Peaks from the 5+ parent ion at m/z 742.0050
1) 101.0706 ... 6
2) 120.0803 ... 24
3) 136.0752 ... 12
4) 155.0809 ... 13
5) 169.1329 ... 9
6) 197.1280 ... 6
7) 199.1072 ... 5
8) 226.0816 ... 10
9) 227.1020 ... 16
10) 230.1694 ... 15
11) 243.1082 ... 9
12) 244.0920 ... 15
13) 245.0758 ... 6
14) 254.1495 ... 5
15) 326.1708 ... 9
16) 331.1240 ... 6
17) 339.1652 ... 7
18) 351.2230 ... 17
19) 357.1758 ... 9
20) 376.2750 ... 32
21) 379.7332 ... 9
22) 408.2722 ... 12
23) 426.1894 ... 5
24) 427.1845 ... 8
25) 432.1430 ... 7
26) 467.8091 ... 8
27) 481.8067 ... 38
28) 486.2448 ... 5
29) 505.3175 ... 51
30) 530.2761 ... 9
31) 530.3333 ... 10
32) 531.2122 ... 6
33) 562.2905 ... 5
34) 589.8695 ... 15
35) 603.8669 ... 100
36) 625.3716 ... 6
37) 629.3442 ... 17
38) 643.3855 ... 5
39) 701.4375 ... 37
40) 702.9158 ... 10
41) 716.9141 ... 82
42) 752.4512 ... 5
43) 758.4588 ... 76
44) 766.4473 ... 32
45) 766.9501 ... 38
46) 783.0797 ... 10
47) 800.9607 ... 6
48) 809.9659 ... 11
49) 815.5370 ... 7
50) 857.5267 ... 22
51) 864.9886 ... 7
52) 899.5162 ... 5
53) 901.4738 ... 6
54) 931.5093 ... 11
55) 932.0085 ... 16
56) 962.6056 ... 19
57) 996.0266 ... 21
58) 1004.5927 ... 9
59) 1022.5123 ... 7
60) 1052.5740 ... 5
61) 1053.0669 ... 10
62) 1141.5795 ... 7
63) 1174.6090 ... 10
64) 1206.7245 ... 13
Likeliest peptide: [TMT6plex]-K[TMT6plex]EVFPFPEVSQDELNEINQFVGPVEK[TMT6plex], 99%
Modified residues: a TMT 6/10/11-plex tag on the N-terminus, a TMT 6/10/11-plex tag on K1 and a TMT 6/10/11-plex tag on K26
Precursor mass error: -0.6 ppm
Explained intensity: 83%
Organism: Felis catus
Measured neutral mass: 3704.989 Da
Residues whose order the peaks leave open: K1-V3, P7-E8, Q11-D12, N15-Q19, P23-V24
Assigned peaks:
  376.2750 y1+
  505.3175 y2+
  701.4375 y4+
  351.2230 y4++
  758.4588 y5+
  379.7332 y5++
  857.5267 y6+
  1004.5927 y7+
  815.5370 b3+
  408.2722 b3++
  962.6056 b4+
  481.8067 b4++
  530.3333 b5++
  1206.7245 b6+
  603.8669 b6++
  716.9141 b8++
  766.4473 b9++
  809.9659 b10++
  931.5093 b12++
  996.0266 b13++
  1052.5740 b14++
  643.3855 b7-H2O++
  800.9607 b10-H2O++
  864.9886 b11-H2O++
  155.0809 internal GP
  169.1329 internal PV-CO
  197.1280 internal PV
  199.1072 internal PE-CO
  227.1020 internal PE
  243.1082 internal NQ
  244.0920 internal QD
  245.0758 internal DE
  254.1495 internal VGP
  326.1708 internal PEV
  331.1240 internal SQD
  339.1652 internal ELN-H2O
  357.1758 internal ELN
  101.0706 imm Q
  120.0803 imm F
  230.1694 intact tag
  766.9501 b9++ isotope
  932.0085 b12++ isotope
  1053.0669 b14++ isotope

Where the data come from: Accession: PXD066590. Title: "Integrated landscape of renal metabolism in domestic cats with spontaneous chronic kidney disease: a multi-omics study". Biological source: Felis catus. Sample details: material: kidney cortex. The protease used was trypsin. Instrument for these spectra: Orbitrap Fusion Lumos.